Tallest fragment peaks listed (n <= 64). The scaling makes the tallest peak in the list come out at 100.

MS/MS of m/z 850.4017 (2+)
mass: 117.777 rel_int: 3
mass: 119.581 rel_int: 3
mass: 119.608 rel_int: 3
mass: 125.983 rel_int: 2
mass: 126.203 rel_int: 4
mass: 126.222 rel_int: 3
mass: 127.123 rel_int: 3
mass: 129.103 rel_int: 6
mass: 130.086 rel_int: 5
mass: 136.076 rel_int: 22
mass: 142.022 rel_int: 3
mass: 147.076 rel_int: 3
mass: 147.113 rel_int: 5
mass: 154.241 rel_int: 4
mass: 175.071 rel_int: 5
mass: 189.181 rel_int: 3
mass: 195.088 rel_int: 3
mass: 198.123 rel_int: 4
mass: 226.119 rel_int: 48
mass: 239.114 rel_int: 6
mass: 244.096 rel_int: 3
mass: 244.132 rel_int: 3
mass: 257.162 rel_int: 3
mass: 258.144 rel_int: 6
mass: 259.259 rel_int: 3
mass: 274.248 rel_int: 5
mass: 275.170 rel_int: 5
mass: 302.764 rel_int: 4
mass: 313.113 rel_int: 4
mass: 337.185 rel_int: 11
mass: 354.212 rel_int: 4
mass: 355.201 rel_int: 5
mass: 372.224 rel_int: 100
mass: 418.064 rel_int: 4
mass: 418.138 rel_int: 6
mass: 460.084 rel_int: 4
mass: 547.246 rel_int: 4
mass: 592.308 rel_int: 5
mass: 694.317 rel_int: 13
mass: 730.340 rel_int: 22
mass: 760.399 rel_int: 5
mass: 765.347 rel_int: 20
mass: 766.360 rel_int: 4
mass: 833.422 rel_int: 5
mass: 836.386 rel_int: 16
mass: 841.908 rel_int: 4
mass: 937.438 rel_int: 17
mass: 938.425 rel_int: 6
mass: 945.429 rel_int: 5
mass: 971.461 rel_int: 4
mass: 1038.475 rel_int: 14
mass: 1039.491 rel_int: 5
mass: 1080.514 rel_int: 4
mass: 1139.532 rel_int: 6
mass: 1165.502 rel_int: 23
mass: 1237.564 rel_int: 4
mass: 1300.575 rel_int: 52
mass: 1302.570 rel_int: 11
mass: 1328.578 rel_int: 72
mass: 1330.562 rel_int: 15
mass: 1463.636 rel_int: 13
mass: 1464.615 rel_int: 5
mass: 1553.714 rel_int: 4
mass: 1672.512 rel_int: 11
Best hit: LTRDEDTNYGYPQK (prob. 0.99)
Mods: none | Elemental formula: C73H110N20O27 | Intensity explained: 58% | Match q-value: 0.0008 | Taxon: Drosophila melanogaster | Residues the ladder does not order: L1-D6, T7-N8
Explained peaks:
mass: 117.777 rel_int: 3 annotation: ?
mass: 119.581 rel_int: 3 annotation: ?
mass: 119.608 rel_int: 3 annotation: ?
mass: 125.983 rel_int: 2 annotation: ?
mass: 126.203 rel_int: 4 annotation: ?
mass: 126.222 rel_int: 3 annotation: ?
mass: 127.123 rel_int: 3 annotation: ?
mass: 129.103 rel_int: 6 annotation: y1-H2O
mass: 130.086 rel_int: 5 annotation: y1-NH3
mass: 136.076 rel_int: 22 annotation: immonium Y
mass: 142.022 rel_int: 3 annotation: ?
mass: 147.076 rel_int: 3 annotation: ?
mass: 147.113 rel_int: 5 annotation: y1
mass: 154.241 rel_int: 4 annotation: ?
mass: 175.071 rel_int: 5 annotation: ?
mass: 189.181 rel_int: 3 annotation: ?
mass: 195.088 rel_int: 3 annotation: ?
mass: 198.123 rel_int: 4 annotation: int. PQ-CO
mass: 226.119 rel_int: 48 annotation: int. PQ
mass: 239.114 rel_int: 6 annotation: ?
mass: 244.096 rel_int: 3 annotation: ?
mass: 244.132 rel_int: 3 annotation: ?
mass: 257.162 rel_int: 3 annotation: y2-H2O
mass: 258.144 rel_int: 6 annotation: y2-NH3
mass: 259.259 rel_int: 3 annotation: ?
mass: 274.248 rel_int: 5 annotation: ?
mass: 275.170 rel_int: 5 annotation: y2
mass: 302.764 rel_int: 4 annotation: ?
mass: 313.113 rel_int: 4 annotation: ?
mass: 337.185 rel_int: 11 annotation: ?
mass: 354.212 rel_int: 4 annotation: b3-NH3
mass: 355.201 rel_int: 5 annotation: y3-NH3
mass: 372.224 rel_int: 100 annotation: y3
mass: 418.064 rel_int: 4 annotation: ?
mass: 418.138 rel_int: 6 annotation: ?
mass: 460.084 rel_int: 4 annotation: ?
mass: 547.246 rel_int: 4 annotation: ?
mass: 592.308 rel_int: 5 annotation: y5
mass: 694.317 rel_int: 13 annotation: ?
mass: 730.340 rel_int: 22 annotation: b6
mass: 760.399 rel_int: 5 annotation: ?
mass: 765.347 rel_int: 20 annotation: ?
mass: 766.360 rel_int: 4 annotation: ?
mass: 833.422 rel_int: 5 annotation: ?
mass: 836.386 rel_int: 16 annotation: ?
mass: 841.908 rel_int: 4 annotation: ?
mass: 937.438 rel_int: 17 annotation: ?
mass: 938.425 rel_int: 6 annotation: ?
mass: 945.429 rel_int: 5 annotation: b8
mass: 971.461 rel_int: 4 annotation: ?
mass: 1038.475 rel_int: 14 annotation: ?
mass: 1039.491 rel_int: 5 annotation: ?
mass: 1080.514 rel_int: 4 annotation: ?
mass: 1139.532 rel_int: 6 annotation: ?
mass: 1165.502 rel_int: 23 annotation: b10
mass: 1237.564 rel_int: 4 annotation: ?
mass: 1300.575 rel_int: 52 annotation: a11
mass: 1302.570 rel_int: 11 annotation: ?
mass: 1328.578 rel_int: 72 annotation: b11
mass: 1330.562 rel_int: 15 annotation: ?
mass: 1463.636 rel_int: 13 annotation: ?
mass: 1464.615 rel_int: 5 annotation: ?
mass: 1553.714 rel_int: 4 annotation: ?
mass: 1672.512 rel_int: 11 annotation: ?

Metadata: The sample under study is from Drosophila melanogaster. Recorded for this sample: material: flight muscle. For digestion, trypsin was used. Instrument = Q Exactive HF; fragmentation = HCD.